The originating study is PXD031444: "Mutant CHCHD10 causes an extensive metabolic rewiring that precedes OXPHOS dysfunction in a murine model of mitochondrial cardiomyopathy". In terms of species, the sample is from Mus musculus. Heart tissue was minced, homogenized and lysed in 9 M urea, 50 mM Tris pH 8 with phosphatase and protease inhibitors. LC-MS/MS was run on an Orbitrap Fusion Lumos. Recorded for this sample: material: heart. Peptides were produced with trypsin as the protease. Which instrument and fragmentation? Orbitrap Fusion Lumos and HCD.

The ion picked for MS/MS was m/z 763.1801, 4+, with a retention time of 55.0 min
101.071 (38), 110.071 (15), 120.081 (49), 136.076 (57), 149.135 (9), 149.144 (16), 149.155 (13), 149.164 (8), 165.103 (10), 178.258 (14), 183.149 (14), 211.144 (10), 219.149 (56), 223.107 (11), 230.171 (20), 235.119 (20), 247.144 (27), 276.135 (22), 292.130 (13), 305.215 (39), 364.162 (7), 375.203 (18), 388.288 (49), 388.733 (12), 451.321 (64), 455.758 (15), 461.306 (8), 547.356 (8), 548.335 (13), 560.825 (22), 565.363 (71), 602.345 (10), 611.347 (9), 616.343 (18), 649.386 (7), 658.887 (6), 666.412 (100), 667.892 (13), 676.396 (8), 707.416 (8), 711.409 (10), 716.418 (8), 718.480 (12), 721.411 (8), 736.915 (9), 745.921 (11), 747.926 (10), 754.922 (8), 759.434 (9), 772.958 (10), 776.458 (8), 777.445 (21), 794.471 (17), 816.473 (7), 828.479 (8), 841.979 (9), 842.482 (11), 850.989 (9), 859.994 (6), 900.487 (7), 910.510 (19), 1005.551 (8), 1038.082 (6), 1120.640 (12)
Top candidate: VFQPLPHENK[TMTpro]PLTLSSYQTNK[TMTpro] - 90%
Molecular formula: C127[13C]14H223N31[15N]4O39
Mass error: +0.6 ppm
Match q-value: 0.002
Protein match: Cystatin-B (Cstb, Q62426)
Precursor neutral mass: 3048.691 Da
Fragment assignments: imm. Q = 101.071 | imm. H = 110.071 | imm. F = 120.081 | imm. Y = 136.076 | int. PL-CO = 183.149 | int. PL = 211.144 | a2 = 219.149 | int. PH = 235.119 | b2 = 247.144 | int. FQ = 276.135 | int. YQ = 292.130 | cleaved tag = 305.215 | int. PHE = 364.162 | b3 = 375.203 | y4-H2O++ = 388.733 | y1 = 451.321 | y2-H2O = 547.356 | y2-NH3 = 548.335 | y2 = 565.363 | y3-NH3 = 649.386 | y3 = 666.412 | int. ENK[TMTpro] = 676.396 | b10++ = 747.926 | y4-H2O = 776.458 | y4-NH3 = 777.445 | y4 = 794.471 | int. PHENK[TMTpro] = 910.510 | b16-H2O++ = 1038.082